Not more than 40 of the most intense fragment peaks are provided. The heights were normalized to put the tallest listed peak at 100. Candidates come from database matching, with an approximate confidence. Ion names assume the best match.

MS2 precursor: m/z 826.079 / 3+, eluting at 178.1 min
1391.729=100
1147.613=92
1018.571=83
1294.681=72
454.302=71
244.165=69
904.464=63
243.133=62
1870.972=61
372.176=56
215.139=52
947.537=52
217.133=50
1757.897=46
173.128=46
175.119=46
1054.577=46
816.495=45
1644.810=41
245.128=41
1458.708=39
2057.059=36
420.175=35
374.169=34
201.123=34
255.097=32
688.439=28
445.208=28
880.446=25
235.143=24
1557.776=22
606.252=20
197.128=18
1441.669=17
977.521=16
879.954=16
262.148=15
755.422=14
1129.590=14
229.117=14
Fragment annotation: 175.119 -> y1 +R, 904.464 -> y7, 1458.708 -> y12, 1557.776 -> y13 +V, 1644.810 -> y14 +S, 1757.897 -> y15 +I, 1870.972 -> y16 +I, 2057.059 -> y17 +W, 420.175 -> b3 +[+42.0106]-TEF, 606.252 -> b4 +W, 1441.669 -> y12-NH3, 255.097 -> b2-H2O
Proposed sequence: [+42.0106]-TEFWIISVPGERDPNQVYQR
Confidence in the match: 90%
Chemical formula: C112H166N30O34; Theoretical neutral mass: 2475.2183 Da; From protein: V-type proton ATPase subunit C (A0A3Q0KVA0); Location: 2-21; Organism: Schistosoma mansoni; Order not fixed by the main ion series: T1-F3, P9-D13, P14-Q19

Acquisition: Sample organism: Schistosoma mansoni. Protease used: trypsin.